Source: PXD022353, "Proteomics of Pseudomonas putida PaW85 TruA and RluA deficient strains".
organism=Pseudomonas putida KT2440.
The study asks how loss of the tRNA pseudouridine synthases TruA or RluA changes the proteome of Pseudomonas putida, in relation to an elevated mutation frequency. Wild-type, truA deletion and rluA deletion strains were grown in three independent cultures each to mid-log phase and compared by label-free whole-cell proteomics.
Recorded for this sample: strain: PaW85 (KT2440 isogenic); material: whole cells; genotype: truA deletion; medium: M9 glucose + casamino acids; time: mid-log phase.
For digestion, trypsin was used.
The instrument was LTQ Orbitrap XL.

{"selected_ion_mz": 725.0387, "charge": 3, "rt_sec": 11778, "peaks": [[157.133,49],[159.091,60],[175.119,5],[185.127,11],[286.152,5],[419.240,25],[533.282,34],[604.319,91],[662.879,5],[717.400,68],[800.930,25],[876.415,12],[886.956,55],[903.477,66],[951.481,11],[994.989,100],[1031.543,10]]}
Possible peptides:
#1 ALSEGDFELAEHLLGRPYR: good
Mods: none | Elemental formula: C97H149N27O30 | Share of listed intensity explained: 41% | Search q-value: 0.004 | Taxon: Pseudomonas putida | Observed mass: 2172.094 Da | Residues whose order the peaks leave open: A1-L2, G5-D6, F7-E8, L9-Y18
Explained peaks: 157.133 = a2, 175.119 = y1, 185.127 = b2, 662.879 = y11++, 800.930 = y13++, 886.956 = y15++, 951.481 = y16++, 994.989 = y17++
Probable co-eluting peptide: VWDQNANENAQWLANPFR [z=3] - 286.152 = b2, 419.240 = y3, 533.282 = y4, 604.319 = y5, 717.400 = y6, 903.477 = y7, 1031.543 = y8